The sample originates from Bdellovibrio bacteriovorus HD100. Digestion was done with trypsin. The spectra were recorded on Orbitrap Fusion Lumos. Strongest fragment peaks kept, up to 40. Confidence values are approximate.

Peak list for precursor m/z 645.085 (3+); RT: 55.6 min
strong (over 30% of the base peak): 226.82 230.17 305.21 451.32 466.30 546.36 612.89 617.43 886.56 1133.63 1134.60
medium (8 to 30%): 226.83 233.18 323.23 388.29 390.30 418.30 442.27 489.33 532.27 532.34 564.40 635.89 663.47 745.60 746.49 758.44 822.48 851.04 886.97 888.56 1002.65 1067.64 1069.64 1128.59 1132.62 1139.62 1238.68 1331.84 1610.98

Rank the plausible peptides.
(tmtpro)-HGK(tmtpro)PLEVLK(tmtpro) (firm, 98%)

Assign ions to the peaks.
  305.21 cleaved tag
  442.27 b1
  451.32 y1
  466.30 b3++
  564.40 y2
  635.89 b6++
  663.47 y3
  746.49 y8++
  1002.65 y6

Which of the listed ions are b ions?
b1, b3 and b6.

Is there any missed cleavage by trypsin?
The peptide contains none.

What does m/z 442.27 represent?
That peak, m/z 442.27, is b1: the first residue (H), charge 1+.

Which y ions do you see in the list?
y1, y2, y3, y6 and y8.